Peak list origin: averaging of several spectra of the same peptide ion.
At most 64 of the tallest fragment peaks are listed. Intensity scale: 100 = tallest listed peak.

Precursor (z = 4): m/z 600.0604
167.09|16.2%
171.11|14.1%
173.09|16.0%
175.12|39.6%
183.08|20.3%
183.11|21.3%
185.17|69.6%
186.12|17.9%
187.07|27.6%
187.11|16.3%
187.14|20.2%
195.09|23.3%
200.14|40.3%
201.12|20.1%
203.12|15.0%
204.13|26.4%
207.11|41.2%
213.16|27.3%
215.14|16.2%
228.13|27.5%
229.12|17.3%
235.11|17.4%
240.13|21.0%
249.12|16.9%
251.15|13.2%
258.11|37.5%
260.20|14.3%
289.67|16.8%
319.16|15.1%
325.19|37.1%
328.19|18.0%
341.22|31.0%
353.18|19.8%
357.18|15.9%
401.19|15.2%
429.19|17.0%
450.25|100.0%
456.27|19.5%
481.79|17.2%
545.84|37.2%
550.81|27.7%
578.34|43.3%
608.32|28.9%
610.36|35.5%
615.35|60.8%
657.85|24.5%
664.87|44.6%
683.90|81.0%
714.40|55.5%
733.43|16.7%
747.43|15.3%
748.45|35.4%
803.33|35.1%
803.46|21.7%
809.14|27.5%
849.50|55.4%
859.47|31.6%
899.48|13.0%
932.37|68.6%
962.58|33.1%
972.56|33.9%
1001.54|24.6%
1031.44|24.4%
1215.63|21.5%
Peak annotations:
175.12,y1 +R
450.25,y4 +GAF
578.34,y5 +K
289.67,y5²⁺
748.45,y7 +GI
849.50,y8 +T
962.58,y9 +L
481.79,y9²⁺
545.84,y10²⁺ +K
610.36,y11²⁺ +E
683.90,y12²⁺ +F
456.27,y12³⁺
733.43,y13²⁺ +V
235.11,b2 +YA
429.19,b4 +GH
803.33,b8
932.37,b9 +E
1031.44,b10 +V
207.11,a2
401.19,a4
Top candidate: YAGHTASDEVFEKLTGIKGAFR (confidence 99%)
PTMs: none; Elemental formula: C108H165N29O33; Intensity explained: 40%; Backbone bonds with an ion: 13 of 21; Source protein: Tol-Pal system protein TolB (tolB, P0A855); Species: Escherichia coli

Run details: The sample was sourced from Escherichia coli. Fragmentation: HCD.